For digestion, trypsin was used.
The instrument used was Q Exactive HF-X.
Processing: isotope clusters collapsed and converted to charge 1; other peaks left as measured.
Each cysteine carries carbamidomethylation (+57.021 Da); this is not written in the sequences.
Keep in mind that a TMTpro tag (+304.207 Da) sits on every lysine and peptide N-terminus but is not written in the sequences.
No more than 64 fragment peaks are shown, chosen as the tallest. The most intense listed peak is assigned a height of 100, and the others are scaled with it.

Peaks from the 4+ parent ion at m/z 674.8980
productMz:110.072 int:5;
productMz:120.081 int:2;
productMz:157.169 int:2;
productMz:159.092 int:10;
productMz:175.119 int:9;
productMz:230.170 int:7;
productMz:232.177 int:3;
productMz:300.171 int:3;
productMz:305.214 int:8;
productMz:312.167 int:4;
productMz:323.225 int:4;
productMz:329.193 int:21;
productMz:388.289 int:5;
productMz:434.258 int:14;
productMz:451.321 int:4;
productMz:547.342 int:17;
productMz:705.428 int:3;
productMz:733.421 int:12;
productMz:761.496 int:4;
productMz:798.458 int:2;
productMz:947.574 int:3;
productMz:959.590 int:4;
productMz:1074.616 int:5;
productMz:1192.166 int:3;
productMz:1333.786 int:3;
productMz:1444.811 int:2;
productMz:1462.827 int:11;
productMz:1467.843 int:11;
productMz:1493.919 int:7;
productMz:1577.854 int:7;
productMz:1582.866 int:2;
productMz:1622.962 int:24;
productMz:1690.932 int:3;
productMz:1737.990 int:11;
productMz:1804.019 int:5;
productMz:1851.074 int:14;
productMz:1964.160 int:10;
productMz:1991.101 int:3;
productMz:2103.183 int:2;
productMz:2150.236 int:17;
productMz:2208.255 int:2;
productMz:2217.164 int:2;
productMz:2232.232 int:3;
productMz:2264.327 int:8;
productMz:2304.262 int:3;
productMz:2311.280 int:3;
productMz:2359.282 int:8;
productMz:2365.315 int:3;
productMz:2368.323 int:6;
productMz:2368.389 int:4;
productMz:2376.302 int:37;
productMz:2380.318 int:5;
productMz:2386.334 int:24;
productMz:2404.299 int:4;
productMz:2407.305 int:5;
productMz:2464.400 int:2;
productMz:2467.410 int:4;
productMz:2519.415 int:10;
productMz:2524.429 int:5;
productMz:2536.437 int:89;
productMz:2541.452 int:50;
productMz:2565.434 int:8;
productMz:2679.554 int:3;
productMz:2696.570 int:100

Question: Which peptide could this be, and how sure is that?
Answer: ELWLIDENKWKPGR - 0.99

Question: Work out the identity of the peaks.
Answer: 175.119 = y1, 329.193 = y3, 761.496 = y4, 947.574 = y5, 1493.919 = y7, 1622.962 = y8, 1737.990 = y9, 1851.074 = y10, 1964.160 = y11, 2150.236 = y12, 434.258 = b1, 547.342 = b2, 733.421 = b3, 959.590 = b5, 1074.616 = b6, 2368.389 = b11, 312.167 = y3-NH3, 705.428 = a3, 2696.570 = prec, 159.092 = W immonium, 305.214 = intact tag

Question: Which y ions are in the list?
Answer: y1, y3, y4, y5, y7, y8, y9, y10, y11 and y12.